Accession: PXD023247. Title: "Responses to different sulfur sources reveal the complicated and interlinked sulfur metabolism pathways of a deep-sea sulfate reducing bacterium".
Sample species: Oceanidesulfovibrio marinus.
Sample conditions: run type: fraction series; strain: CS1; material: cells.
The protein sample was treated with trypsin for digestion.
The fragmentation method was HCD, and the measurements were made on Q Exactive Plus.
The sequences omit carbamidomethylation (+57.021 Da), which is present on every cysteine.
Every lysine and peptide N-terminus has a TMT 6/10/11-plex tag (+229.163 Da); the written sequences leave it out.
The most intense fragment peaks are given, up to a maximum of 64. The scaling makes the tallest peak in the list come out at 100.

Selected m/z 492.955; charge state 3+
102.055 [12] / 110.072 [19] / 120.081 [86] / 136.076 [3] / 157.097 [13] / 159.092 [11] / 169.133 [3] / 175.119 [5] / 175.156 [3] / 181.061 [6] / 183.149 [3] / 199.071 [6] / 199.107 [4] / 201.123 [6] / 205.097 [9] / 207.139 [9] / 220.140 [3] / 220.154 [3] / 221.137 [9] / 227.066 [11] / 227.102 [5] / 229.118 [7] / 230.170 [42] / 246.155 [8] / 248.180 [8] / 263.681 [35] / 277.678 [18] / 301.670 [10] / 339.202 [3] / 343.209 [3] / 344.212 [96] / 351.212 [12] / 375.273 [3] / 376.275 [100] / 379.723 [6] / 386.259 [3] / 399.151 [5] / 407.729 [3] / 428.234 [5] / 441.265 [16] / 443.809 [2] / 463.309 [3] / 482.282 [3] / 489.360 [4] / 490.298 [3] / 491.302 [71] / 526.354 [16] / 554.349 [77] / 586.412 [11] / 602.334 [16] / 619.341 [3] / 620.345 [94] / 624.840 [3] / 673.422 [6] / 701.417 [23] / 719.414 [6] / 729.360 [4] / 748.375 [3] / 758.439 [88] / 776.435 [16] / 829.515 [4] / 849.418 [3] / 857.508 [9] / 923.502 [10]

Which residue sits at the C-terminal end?
K, that is, lysine.

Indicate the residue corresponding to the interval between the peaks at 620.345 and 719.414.
The step is 99.069; valine (V) has residue mass 99.068 and matches it.

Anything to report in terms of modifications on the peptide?
No, there is none to report.

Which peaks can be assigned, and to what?
376.275 is y1 +K; 491.302 is y2 +D; 246.155 is y2²⁺; 620.345 is y3 +E; 719.414 is y4 +V; 776.435 is y5 +G; 923.502 is y6 +F; 344.212 is b1 +N; 441.265 is b2 +P; 554.349 is b3 +L; 701.417 is b4 +F; 758.439 is b5 +G; 857.508 is b6 +V; 602.334 is y3-H2O; 301.670 is y3-H2O²⁺; 526.354 is a3; 673.422 is a4; 829.515 is a6; 157.097 is int(GV); 201.123 is int(VE-CO); 205.097 is int(FG); 229.118 is int(VE); 102.055 is imm(E); 120.081 is imm(F); 230.170 is tag ion

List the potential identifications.
NPLFGVEDK
Probability: 0.99

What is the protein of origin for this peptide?
ATP synthase subunit delta (atpH, A0ABX6NIG0), residues 52 to 60.

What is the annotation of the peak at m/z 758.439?
Ion b5 is the peak at m/z 758.439: the first 5 residues (NPLFG), charge 1+.

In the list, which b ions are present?
b1, b2, b3, b4, b5 and b6.

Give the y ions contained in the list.
y1, y2, y3, y4, y5 and y6.